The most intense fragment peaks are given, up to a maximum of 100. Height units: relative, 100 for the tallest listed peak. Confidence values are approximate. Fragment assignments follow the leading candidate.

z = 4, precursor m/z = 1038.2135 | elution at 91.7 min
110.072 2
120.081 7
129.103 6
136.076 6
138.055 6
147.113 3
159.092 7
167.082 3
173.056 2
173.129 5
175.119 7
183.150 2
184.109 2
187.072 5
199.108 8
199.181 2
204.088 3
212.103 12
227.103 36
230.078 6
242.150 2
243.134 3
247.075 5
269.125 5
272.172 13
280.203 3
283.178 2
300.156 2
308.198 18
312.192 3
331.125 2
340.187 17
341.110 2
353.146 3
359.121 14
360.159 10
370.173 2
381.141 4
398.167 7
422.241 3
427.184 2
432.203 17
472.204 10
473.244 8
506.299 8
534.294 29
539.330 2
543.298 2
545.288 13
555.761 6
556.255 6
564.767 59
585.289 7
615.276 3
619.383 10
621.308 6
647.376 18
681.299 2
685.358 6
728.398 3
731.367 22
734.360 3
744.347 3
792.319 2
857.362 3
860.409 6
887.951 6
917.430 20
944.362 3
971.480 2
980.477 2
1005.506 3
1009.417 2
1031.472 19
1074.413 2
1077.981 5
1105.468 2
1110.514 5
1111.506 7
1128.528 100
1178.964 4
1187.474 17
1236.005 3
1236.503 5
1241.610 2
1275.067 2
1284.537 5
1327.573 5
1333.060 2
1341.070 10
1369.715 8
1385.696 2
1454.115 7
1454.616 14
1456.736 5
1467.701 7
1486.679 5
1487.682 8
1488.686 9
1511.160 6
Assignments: 110.072: Imm-H | 136.076: Imm-Y | 159.092: Imm-W | 175.119: y1 | 184.109: internal PN-28 | 187.072: internal GE | 199.108: internal PE-28 | 212.103: internal PN | 227.103: internal PE | 243.134: internal EL | 269.125: internal PNG | 272.172: y2 | 300.156: internal GEL | 308.198: internal PPL | 340.187: internal LPE | 398.167: internal PNGE | 432.203: y3 | 534.294: internal PPLPE | 545.288: y4 | 555.761: y9-18^2+ | 556.255: y9-17^2+ | 564.767: y9^2+ | 621.308: y10^2+ | 647.376: internal PPLPEI | 731.367: y5 | 734.360: y12^2+ | 857.362: b22^3+ | 860.409: y6 | 887.951: y15^2+ | 917.430: y7 | 1031.472: y8 | 1110.514: y9-18 | 1111.506: y9-17 | 1128.528: y9 | 1241.610: y10 | 1333.060: b23-18^2+ | 1467.701: y12
Best match: GGELLC[Carbamidomethyl]C[Carbamidomethyl]DTC[Carbamidomethyl]PSSYHIHC[Carbamidomethyl]LN[Deamidated]PPLPEIPNGEWLC[Carbamidomethyl]PR (moderate); else GGELLC[Carbamidomethyl]C[Carbamidomethyl]DTC[Carbamidomethyl]PSSYHIHC[Carbamidomethyl]LNPPLPEIPNGEWLC[Carbamidomethyl]PR at M+1 (very weak)
The 1 Da shift has two readings: isotope or deamidation.
From protein: Chromodomain-helicase-DNA-binding protein 4 (CHD4, Q14839)

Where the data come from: Taxonomy: Homo sapiens. Note that fragmentation was by HCD.